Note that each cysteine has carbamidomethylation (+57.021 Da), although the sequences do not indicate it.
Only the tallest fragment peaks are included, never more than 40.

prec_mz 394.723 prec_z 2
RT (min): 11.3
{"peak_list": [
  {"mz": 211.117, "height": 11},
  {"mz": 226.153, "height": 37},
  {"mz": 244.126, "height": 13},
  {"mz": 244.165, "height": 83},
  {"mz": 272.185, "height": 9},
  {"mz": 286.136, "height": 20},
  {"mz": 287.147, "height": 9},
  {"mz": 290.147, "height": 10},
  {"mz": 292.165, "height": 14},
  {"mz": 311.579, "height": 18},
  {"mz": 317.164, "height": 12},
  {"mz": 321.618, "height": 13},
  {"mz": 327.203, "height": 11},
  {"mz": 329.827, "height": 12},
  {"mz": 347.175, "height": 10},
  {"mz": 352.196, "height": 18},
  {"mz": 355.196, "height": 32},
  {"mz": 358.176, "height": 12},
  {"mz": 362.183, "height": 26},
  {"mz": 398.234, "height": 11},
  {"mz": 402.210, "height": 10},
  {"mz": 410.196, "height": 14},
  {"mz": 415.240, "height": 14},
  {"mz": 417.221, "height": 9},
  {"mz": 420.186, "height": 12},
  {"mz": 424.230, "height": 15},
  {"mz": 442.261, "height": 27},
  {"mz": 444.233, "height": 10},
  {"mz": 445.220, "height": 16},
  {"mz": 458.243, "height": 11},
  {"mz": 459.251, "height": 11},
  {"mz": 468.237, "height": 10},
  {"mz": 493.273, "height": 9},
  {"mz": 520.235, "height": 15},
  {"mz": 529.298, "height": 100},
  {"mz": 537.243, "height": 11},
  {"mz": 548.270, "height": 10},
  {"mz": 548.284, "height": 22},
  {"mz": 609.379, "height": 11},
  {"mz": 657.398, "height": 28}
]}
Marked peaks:
- y5, 529.298
- y2, 244.165
- y6, 657.398
- y4, 442.261
- y3-H2O, 327.203
- b3, 347.175
- b4, 444.233
Call: MKSPTPK
Conf.: 99%
Molecular formula: C34H61N9O10S
Theoretical neutral mass: 787.4262 Da
Matched intensity: 36%
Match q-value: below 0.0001
Order not fixed by the main ion series: P6-K7

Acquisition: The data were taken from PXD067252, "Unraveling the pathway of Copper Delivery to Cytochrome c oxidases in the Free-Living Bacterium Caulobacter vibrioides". The sample originates from Caulobacter vibrioides NA1000. Conditions of this sample: strain: NA1000; material: whole cells. The digest was prepared with trypsin. The instrument in this experiment was timsTOF Pro.